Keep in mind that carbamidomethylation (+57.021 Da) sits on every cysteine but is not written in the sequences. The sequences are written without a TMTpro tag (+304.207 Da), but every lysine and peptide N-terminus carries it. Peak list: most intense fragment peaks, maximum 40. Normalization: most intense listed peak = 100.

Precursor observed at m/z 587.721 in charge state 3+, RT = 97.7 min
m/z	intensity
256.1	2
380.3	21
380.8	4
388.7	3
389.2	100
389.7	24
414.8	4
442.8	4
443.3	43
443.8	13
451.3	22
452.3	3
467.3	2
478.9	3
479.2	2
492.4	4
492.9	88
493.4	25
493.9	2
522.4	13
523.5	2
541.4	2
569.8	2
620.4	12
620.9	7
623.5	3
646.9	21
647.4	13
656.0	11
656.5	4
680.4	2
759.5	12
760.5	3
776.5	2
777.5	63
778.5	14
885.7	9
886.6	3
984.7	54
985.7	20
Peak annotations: y1 (451.3), y2 (522.4), y3 (623.5), y4 (680.4), y5 (777.5), y5^2 (389.2), b5^2 (414.8), b6 (885.7), b6^2 (443.3), b7 (984.7), b7^2 (492.9), b8^2 (541.4), b10^2 (620.4), b11^2 (656.0), y5-H2O (759.5), b11-H2O^2 (646.9), y1 iso1 (452.3), y2 iso1 (523.5), y5 iso1 (778.5), b6 iso1 (886.6), b7 iso1 (985.7)
Call: ALLLLGVPGTAK, 99%
Modifications: only the fixed ones | Calculated monoisotopic mass: 1760.1421 Da | Explained intensity: 78% | Stretches of unproven order: A1-L5

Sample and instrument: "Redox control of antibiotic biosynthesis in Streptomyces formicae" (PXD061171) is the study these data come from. Sample source (organism): Streptomyces formicae. The protein sample was treated with trypsin for digestion. Spectra were acquired by CID fragmentation; the instrument was Orbitrap Eclipse. Fragment tolerance: 0.5 m/z.